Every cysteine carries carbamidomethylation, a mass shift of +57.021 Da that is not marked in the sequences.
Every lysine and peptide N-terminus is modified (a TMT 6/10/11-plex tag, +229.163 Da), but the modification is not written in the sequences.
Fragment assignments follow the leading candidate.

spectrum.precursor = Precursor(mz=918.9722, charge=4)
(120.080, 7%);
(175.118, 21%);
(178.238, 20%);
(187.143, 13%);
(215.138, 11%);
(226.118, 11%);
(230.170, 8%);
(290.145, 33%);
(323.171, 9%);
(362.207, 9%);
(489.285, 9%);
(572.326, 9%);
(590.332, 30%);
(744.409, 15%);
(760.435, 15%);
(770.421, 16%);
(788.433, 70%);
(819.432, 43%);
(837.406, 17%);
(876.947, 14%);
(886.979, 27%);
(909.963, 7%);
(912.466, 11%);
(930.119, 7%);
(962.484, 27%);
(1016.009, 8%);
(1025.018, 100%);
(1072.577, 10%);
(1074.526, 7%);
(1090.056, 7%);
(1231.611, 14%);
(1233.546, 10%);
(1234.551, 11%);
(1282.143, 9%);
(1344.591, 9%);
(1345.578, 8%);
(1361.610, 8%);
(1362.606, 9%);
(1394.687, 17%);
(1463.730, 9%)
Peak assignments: {"175.118": "y1", "290.145": "y2", "819.432": "y15²⁺", "876.947": "y16²⁺", "912.466": "y17²⁺", "1025.018": "y19²⁺", "1231.611": "y24²⁺", "1282.143": "y25²⁺", "1394.687": "y27²⁺", "962.484": "y28³⁺", "489.285": "b3", "590.332": "b4", "788.433": "b6", "1016.009": "y19-H2O²⁺", "572.326": "b4-H2O", "770.421": "b6-H2O", "760.435": "a6", "226.118": "int PQ", "323.171": "int PPQ", "230.170": "cleaved tag"}
Leading candidate: TASTPTPPQTGGGLEPQAN[+0.9840]GETPQVAVVVRPDDR - low
Neutral mass: 3671.860 Da

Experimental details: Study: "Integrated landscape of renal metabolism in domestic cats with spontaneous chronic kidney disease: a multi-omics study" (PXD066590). Species sampled: Felis catus. Conditions of this sample: material: kidney cortex. Proteins were proteolysed with trypsin. The mass spectrometer used for acquisition was Orbitrap Fusion Lumos.